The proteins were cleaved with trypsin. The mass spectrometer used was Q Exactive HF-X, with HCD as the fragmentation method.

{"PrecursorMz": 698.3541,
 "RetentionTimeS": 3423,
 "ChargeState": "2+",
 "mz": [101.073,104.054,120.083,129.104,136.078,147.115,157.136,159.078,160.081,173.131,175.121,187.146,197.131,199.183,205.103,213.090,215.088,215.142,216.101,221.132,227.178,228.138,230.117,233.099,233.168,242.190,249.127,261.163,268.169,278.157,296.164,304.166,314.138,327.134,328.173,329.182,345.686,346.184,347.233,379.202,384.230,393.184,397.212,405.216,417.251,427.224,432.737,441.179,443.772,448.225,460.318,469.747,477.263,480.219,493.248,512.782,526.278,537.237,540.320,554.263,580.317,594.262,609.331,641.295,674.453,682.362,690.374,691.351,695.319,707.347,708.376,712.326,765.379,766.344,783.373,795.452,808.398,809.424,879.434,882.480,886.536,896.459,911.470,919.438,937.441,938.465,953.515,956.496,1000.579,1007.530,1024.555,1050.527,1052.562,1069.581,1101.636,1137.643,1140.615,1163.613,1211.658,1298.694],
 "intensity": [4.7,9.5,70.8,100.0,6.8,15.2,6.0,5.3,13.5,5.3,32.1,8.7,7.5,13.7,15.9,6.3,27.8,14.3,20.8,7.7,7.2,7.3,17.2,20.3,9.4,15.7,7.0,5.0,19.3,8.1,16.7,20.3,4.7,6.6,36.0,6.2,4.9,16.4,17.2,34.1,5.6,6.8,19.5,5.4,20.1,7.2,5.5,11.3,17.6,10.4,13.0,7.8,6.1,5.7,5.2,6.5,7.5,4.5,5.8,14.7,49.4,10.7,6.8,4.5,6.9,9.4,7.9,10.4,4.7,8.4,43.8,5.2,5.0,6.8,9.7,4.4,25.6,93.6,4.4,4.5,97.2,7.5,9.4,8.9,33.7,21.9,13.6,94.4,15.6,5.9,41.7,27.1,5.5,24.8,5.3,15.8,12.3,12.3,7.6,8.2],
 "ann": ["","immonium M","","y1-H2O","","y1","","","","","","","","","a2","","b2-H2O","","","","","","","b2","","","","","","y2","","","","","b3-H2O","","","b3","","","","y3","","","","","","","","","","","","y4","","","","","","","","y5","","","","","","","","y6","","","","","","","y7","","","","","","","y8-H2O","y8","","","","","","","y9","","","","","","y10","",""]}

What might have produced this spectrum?
* MTLLETLNSDMK (prob. 0.99)
Further peaks fit a co-eluting peptide: IKPDNNLSAALFTQYLER/3 at m/z 698.38, with 175.121 y1 | 242.190 b2 | 304.166 y2 | 417.251 y3 | 580.317 y4 | 682.362 b6 | 708.376 y5 | 795.452 b7 | 809.424 y6 | 882.480 b8 | 953.515 b9 | 956.496 y7 | 1024.555 b10 | 1069.581 y8 | 1137.643 b11 | 1140.615 y9 | 1211.658 y10 | 1298.694 y11